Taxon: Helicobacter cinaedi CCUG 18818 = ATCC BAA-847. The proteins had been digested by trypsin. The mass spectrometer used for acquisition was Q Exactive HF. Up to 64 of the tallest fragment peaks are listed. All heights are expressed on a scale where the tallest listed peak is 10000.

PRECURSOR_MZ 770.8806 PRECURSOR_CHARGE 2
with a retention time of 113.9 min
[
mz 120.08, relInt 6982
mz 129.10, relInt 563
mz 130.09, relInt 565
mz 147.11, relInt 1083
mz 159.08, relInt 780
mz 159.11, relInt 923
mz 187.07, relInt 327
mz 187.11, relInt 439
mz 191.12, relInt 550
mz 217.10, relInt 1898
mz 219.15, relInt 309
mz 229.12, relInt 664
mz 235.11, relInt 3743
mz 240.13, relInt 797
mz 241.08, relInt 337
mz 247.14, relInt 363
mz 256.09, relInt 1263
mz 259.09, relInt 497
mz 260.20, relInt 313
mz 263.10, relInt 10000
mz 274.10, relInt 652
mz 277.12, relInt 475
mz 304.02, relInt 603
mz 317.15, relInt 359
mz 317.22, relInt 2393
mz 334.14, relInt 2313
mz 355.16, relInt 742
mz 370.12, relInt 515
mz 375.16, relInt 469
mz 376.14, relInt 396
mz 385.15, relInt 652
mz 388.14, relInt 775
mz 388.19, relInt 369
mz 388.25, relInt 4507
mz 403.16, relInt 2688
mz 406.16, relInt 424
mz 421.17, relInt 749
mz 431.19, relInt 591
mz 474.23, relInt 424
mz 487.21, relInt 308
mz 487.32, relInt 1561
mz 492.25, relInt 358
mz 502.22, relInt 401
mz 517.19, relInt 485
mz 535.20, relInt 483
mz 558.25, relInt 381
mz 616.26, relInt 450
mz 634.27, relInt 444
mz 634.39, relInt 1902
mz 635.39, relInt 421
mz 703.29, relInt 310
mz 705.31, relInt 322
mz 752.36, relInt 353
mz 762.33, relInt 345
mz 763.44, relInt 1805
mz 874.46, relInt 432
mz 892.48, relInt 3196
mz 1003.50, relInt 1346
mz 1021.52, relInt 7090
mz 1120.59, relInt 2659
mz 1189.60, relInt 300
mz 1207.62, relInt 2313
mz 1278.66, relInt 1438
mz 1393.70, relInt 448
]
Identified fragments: 263.10 [b2], 1021.52 [y9], 120.08 [Imm-F], 388.25 [y4], 235.11 [a2], 892.48 [y8], 403.16 [b4-H2O], 1120.59 [y10], 317.22 [y3], 334.14 [b3], 1207.62 [y11], 634.39 [y6], 763.44 [y7], 487.32 [y5], 1278.66 [y12], 1003.50 [y9-H2O], 256.09 [int(DAS-H2O)], 147.11 [y1], 159.11 [int(SV-CO)], 159.08 [int(AS)], 388.14 [int(EEE)], 421.17 [b4], 229.12 [int(VE)], 274.10 [int(DAS)], 130.09 [y1-NH3], 129.10 [y1-H2O], 370.12 [int(EEE-H2O)], 535.20 [int(EEEF)], 277.12 [int(EF)], 1393.70 [y13], 187.11 [int(SV)], 406.16 [int(EEF)], 247.14 [int(FV)], 187.07 [int(DA)], 260.20 [y2], 219.15 [int(FV-CO)], 487.21 [int(VEEE)]
Proposed peptide: FDASVEEEFVAGLK
Confidence in the match: 0.99
Mods: none
Chemical formula: C70H105N15O24
Theoretical neutral mass: 1539.7457 Da
Cleavages seen: 13 of 13
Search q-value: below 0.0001
From protein: 3-oxoacyl-[acyl-carrier-protein] reductase (fabG, A0AAI8MLH5)
Location: 62-75
Species: Helicobacter cinaedi
Order not shown by the fragments: none